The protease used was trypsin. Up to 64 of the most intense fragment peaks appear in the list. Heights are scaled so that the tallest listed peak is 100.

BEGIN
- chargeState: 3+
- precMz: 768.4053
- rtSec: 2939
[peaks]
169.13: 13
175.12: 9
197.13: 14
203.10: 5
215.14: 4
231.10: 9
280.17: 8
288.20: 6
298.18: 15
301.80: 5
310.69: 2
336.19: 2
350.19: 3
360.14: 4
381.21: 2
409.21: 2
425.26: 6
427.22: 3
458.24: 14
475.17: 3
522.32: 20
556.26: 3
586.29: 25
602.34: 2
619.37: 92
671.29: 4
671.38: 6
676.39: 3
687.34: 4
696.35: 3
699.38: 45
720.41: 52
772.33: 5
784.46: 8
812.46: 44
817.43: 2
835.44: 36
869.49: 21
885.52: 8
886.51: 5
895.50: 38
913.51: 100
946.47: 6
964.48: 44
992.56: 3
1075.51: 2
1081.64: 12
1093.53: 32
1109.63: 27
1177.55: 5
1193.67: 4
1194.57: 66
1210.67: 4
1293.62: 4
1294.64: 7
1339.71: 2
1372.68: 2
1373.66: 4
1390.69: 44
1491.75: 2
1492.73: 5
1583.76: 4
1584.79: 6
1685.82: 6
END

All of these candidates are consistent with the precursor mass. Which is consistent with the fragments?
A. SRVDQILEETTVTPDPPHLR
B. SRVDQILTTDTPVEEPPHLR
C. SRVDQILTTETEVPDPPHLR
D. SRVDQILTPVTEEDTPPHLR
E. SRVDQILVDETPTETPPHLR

SRVDQILTPVTEEDTPPHLR, option D. Matches (b and y ions) = 11 for A, 13 for B, 14 for C, 22 for D and 13 for E.

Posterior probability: 0.99
Matched peaks:
y1: 175.12
int(PV): 197.13
int(TE-CO): 203.10
int(LT): 215.14
int(TE): 231.10
int(TPV-H2O): 280.17
y2: 288.20
int(TPV): 298.18
b6²⁺: 350.19
int(TEE): 360.14
y7-H2O²⁺: 409.21
y3: 425.26
int(PVTE): 427.22
b4: 458.24
int(TEED): 475.17
y4: 522.32
int(PVTEE): 556.26
b5: 586.29
y5-NH3: 602.34
y5: 619.37
int(PVTEED): 671.29
a6: 671.38
y12-NH3²⁺: 687.34
b6: 699.38
y6: 720.41
a7: 784.46
b7: 812.46
y7-H2O: 817.43
y7: 835.44
b8-H2O: 895.50
b8: 913.51
y8-H2O: 946.47
y8: 964.48
b9-H2O: 992.56
y9-H2O: 1075.51
y9: 1093.53
b10: 1109.63
y10-NH3: 1177.55
b11-NH3: 1193.67
y10: 1194.57
b11: 1210.67
y11: 1293.62
b12: 1339.71
y12-H2O: 1372.68
y12-NH3: 1373.66
y12: 1390.69
y13: 1491.75